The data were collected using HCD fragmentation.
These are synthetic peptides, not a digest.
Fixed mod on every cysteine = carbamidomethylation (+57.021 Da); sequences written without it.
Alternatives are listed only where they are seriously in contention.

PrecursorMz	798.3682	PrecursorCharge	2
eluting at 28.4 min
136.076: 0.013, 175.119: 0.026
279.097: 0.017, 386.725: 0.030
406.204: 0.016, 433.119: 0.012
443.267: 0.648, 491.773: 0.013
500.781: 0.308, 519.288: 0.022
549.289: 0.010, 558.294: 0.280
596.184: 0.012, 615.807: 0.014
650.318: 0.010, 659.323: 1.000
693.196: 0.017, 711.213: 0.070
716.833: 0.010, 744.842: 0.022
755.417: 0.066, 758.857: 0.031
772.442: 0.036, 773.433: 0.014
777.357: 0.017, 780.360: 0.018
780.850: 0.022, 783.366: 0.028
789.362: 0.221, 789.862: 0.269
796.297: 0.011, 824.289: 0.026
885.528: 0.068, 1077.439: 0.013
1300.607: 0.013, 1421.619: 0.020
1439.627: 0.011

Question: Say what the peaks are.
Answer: 175.12 = y1+ +R, 406.20 = y4+ +GSS, 519.29 = y5+ +L, 772.44 = y7+ +PR, 386.73 = y7++, 885.53 = y8+ +L, 443.27 = y8++, 500.78 = y9++ +D, 558.29 = y10++ +D, 615.81 = y11++ +D, 659.32 = y12++ +S, 716.83 = y13++ +D, 279.10 = b2+ +YD, 596.18 = b5+ +SDD, 711.21 = b6+ +D, 824.29 = b7+ +L, 1077.44 = b9+ +PR, 1421.62 = b13+, 755.42 = y7-NH3+, 491.77 = y9-H2O++, 549.29 = y10-H2O++, 1300.61 = y12-NH3+, 650.32 = y12-H2O++, 693.20 = b6-H2O+, 796.30 = a7+, 789.36 = parent-H2O++, 789.86 = parent-NH3++, 433.12 = internal DSDD, 136.08 = Imm-Y

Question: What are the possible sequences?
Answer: YDSDDDLPRLGSSR
Confidence: very high, 99%

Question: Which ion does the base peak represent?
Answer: The ion y12++ accounts for m/z 659.323: the last 12 residues (SDDDLPRLGSSR), charge 2+.